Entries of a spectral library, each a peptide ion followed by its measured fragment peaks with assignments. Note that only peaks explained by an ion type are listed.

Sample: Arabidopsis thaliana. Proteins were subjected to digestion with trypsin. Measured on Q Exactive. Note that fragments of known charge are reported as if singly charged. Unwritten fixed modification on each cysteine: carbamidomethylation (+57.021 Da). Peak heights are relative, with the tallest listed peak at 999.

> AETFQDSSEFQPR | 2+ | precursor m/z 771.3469
120.081 512 imm. F
173.092 202 a2
175.119 245 y1
201.087 518 b2
221.129 308 internal TF-28
249.122 186 internal TF
255.144 99 y2-17
272.172 477 y2
276.133 54 internal FQ
284.124 441 b3-18
302.135 381 b3
400.230 195 y3
538.243 172 y9-18^2
547.298 242 y4
676.340 92 y5
763.371 301 y6
850.409 664 y7
965.431 999 y8
1076.461 217 y9-17
1093.492 677 y9
1341.597 149 y11
Assignment confidence: 99%

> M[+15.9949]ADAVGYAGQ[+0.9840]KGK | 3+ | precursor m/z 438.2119
129.102 460 y1-18
130.086 55 y1-17
136.076 999 imm. Y
147.112 63 y1
155.082 52 b2-64
159.076 60 internal AD-28
187.071 56 internal AD
191.086 48 a2
295.172 120 y6^2
334.107 54 b3
497.233 177 b6-64
518.294 327 y5
561.229 81 b6
589.333 438 y6
752.392 73 y7
809.411 183 y8
Assignment confidence: 90%

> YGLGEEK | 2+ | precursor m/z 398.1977
84.045 69 imm. E-18
84.082 132 imm. K-17
86.097 413 imm. L/I
102.055 43 imm. E
129.102 165 y1-18
136.076 999 imm. Y
147.113 83 y1
171.114 51 internal GL
221.093 83 b2
258.144 72 y2-18
276.155 72 y2
462.219 90 y4
575.307 34 y5
632.327 58 y6
Assignment confidence: 99%